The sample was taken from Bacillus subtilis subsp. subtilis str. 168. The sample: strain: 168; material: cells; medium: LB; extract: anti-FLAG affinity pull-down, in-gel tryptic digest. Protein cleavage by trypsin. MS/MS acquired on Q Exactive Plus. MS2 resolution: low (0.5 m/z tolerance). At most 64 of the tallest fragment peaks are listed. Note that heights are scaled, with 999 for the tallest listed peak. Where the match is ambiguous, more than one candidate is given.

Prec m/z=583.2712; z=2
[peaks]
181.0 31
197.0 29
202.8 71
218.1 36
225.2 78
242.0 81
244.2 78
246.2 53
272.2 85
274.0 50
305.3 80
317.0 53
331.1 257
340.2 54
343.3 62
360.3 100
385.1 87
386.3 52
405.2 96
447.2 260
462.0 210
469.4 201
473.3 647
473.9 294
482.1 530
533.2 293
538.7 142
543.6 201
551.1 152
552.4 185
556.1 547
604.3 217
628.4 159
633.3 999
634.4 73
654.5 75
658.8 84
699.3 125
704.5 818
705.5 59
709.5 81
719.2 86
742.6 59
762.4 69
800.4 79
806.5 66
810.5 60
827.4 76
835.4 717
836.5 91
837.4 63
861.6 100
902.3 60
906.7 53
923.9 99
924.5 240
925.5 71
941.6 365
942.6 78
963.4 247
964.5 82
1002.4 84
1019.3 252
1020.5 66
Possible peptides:
* AMQMAADSNVK [0.99]
PTMs: none
Chemical formula: C46H80N14O17S2
Calculated mass: 1164.5267 Da
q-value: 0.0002
From protein: Putative methyl-accepting chemotaxis protein YoaH (yoaH, C0SP89)
Species: Bacillus subtilis
Observed mass: 1164.528 Da
Order not shown by the fragments: A1-M2
Fragment ions:
ion	m/z
y(2)	246.2
b(3)	331.1
y(3)-17	343.3
y(3)	360.3
y(4)	447.2
b(4)	462.0
y(9)-18(2+)	473.3
y(9)(2+)	482.1
b(5)	533.2
b(6)	604.3
y(6)	633.3
y(6)+i	634.4
y(7)	704.5
y(7)+i	705.5
b(7)	719.2
b(8)	806.5
y(8)	835.4
y(8)+i	836.5
b(9)-18	902.3
y(9)	963.4
y(9)+i	964.5
b(10)-17	1002.4
b(10)	1019.3